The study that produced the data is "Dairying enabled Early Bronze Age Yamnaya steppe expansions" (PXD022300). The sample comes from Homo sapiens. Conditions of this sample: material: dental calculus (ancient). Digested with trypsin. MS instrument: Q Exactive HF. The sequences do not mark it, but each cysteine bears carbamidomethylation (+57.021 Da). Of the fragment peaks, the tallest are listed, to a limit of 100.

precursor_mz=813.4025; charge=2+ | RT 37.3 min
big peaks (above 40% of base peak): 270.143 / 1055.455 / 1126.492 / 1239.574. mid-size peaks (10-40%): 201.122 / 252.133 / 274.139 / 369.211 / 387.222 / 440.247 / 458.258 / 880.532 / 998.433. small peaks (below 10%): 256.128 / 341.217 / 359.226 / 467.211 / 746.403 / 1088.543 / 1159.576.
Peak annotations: y4 (467.211), y9 (998.433), y10 +G (1055.455), y11 +A (1126.492), y12 +L (1239.574), b2 +IS (201.122), b4 +SV (387.222), b11 (1088.543), b12 +A (1159.576), b3-H2O (270.143), b4-H2O (369.211), a4 (359.226), int APS (256.128), int SSV (274.139), int VLAG (341.217)
Peptide matches: {"ISSVLAGGSCRAPSTY": "90%"}
PTMs: only the fixed ones | Molecular formula: C68H112N20O24S | Mass error: +1.6 ppm | Share of listed intensity explained: 87% | Bonds covered: 7 of 15 | Observed mass: 1624.790 Da | Specificity: one end was not made by the enzyme